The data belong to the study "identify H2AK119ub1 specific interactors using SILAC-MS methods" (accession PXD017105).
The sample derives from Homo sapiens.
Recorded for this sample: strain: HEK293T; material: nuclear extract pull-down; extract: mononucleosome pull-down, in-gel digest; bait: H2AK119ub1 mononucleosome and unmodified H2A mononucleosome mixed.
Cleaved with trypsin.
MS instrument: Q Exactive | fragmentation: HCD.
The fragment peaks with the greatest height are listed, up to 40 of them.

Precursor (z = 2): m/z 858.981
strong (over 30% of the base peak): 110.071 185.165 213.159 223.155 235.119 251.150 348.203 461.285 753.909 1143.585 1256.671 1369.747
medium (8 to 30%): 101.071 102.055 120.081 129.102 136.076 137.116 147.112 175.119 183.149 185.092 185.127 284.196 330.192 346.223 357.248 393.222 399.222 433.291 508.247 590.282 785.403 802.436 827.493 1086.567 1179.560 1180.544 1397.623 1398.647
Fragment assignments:
  185.127 y1+
  393.222 y3+
  827.493 y7+
  1086.567 y10+
  1143.585 y11+
  1256.671 y12+
  1369.747 y13+
  753.909 y14++
  802.436 y15++
  348.203 b3+
  461.285 b4+
  330.192 b3-H2O+
  183.149 a2+
  433.291 a4+
  223.155 internal HI-CO
  235.119 internal PH
  251.150 internal HI
  284.196 internal IIG
  110.071 H immonium
First choice: LPHIIGGSDLIAHHAR[Label:13C(6)15N(4)]
Conf.: confident, 99%
Chemical formula: C70[13C]6H123N21[15N]4O20
Explained intensity: 65%
Backbone bonds with an ion: 9 of 15
Neutral mass: 1715.947 Da